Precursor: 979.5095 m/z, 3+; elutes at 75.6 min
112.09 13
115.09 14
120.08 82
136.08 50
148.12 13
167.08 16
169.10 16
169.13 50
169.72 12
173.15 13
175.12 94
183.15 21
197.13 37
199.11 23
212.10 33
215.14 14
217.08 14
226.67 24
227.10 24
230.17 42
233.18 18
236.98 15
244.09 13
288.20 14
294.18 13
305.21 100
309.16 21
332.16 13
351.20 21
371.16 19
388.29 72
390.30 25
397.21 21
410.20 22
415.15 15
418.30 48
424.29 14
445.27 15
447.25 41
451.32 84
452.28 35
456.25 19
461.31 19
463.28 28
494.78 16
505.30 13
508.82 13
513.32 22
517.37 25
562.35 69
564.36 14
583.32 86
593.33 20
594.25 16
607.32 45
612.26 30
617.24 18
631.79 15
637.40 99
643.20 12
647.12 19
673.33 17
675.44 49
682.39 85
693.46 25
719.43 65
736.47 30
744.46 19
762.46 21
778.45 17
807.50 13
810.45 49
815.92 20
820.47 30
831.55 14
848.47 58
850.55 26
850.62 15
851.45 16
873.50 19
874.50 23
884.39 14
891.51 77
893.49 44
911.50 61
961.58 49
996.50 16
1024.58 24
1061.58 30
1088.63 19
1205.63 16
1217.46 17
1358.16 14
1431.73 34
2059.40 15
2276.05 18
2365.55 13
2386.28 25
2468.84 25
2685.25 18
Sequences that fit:
  (tmtpro)-FMVQTIFAPPNTSDM(ox)EAVWK(tmtpro)	99%
Modified residues: a TMTpro tag on the N-terminus, oxidation on M15 and a TMTpro tag on K20 | Molecular formula: C122[13C]14H208N26[15N]4O37S2 | Monoisotopic mass: 2935.5109 Da | Precursor error: -1.4 ppm | Backbone bonds with an ion: 10 of 19 | Source protein: Vesicle-associated membrane protein-associated protein A (VAPA, Q9P0L0) | Residues: 95-114 | Species: Homo sapiens | Precursor neutral mass: 2935.507 Da
What each peak is: 305.21 cleaved tag, 637.40 y2+, 583.32 b2+, 682.39 b3+, 451.32 y1+, 120.08 Imm-F, 911.50 b5+, 810.45 b4+, 893.49 b5-H2O+, 452.28 b1+, 736.47 y3+, 612.26 int. PPNTSD, 1024.58 b6+, 410.20 int. PPNT, 309.16 int. PPN, 424.29 a1+, 807.50 y4+

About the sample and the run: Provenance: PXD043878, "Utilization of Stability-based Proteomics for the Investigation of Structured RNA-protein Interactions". Biological source: Homo sapiens. Conditions of this sample: strain: LNCaP; material: nuclear lysate. The protease here was trypsin. For these measurements the instrument was Orbitrap Exploris 480 and fragmentation was done by HCD.